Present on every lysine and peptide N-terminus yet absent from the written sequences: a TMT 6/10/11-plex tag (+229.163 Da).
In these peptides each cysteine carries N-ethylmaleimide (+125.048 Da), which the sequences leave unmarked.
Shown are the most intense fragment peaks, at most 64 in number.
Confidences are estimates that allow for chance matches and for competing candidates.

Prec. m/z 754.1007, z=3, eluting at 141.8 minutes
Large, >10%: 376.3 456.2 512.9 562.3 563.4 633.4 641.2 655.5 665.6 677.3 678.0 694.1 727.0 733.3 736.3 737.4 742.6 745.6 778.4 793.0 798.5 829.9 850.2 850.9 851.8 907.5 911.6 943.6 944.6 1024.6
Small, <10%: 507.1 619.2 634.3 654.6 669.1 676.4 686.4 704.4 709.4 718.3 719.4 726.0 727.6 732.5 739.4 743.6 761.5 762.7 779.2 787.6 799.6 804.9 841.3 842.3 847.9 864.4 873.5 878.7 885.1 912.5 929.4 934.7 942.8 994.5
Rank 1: VVLLTQEMDAGIQAWK
Estimated probability: 0.90
Mods: only the fixed ones; Formula: C97[13C]8H172N22[15N]2O28S; Theoretical neutral mass: 2259.2703 Da; Precursor mass error: +4.4 ppm; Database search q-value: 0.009; Protein: Large ribosomal subunit protein mL52 (Mrpl52, Q9D0Y8); Precursor neutral mass: 2259.280 Da
Labelled peaks: 376.3 -> y1 | 562.3 -> y2 | 563.4 -> y2 M+1 | 633.4 -> y3 | 654.6 -> b4 | 665.6 -> b10 2+ | 694.1 -> b11 2+ | 761.5 -> y4 | 850.2 -> b14 2+ | 994.5 -> b7-H2O

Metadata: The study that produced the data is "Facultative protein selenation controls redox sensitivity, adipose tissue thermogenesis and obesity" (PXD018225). The sample under study is from Mus musculus. The study developed a mass spectrometric method to detect selenium incorporated into proteins in place of sulfur, focusing on thermogenic adipose tissue in mice. It examined facultative selenocysteine incorporation at cysteine sites such as UCP1 C253 and the effect of dietary selenium supplementation. Digestion of the proteins employed trypsin. Tandem mass spectra were obtained on LTQ Orbitrap Velos by means of CID fragmentation. MS2 resolution: low (0.5 m/z tolerance).